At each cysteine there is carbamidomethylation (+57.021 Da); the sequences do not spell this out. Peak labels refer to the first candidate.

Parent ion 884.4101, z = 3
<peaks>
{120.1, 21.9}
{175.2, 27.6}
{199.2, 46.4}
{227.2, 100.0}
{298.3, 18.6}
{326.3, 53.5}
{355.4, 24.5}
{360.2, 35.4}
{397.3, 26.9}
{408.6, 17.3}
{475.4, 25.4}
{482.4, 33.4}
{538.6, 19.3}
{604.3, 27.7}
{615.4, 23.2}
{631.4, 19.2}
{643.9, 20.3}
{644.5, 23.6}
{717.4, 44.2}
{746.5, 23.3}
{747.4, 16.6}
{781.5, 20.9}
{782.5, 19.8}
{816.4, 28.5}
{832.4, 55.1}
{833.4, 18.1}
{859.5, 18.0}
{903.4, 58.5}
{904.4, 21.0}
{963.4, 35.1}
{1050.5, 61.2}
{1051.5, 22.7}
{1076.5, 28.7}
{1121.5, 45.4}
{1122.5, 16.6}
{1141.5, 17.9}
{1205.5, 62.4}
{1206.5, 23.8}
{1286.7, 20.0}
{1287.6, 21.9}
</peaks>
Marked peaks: y1 +R at 175.2, y3 +NA at 360.2, y4 +D at 475.4, y5 +E at 604.3, y6 +L at 717.4, y7 +D at 832.4, y8 +A at 903.4, y9 +F at 1050.5, y10 +A at 1121.5, b6 at 816.4, b7 +M[Oxidation] at 963.4, b7^2+ at 482.4, b8 +L at 1076.5, b9 +E at 1205.5, Imm-F at 120.1, y7 isotope at 833.4, y8 isotope at 904.4, y9 isotope at 1051.5, y10 isotope at 1122.5, b9 isotope at 1206.5
First choice: HLAEFW[Dioxidation]M[Oxidation]LEPEVAFADLEDNAR, 0.80
Neutral mass: 2650.208 Da

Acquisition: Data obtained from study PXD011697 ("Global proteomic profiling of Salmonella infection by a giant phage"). The origin of the sample is Salmonella phage SPN3US. Recorded for this sample: material: cells; medium: M9CA medium with glucose. Cleaved with trypsin. Which instrument? Orbitrap Fusion Lumos. Fragment tolerance: 0.5 m/z.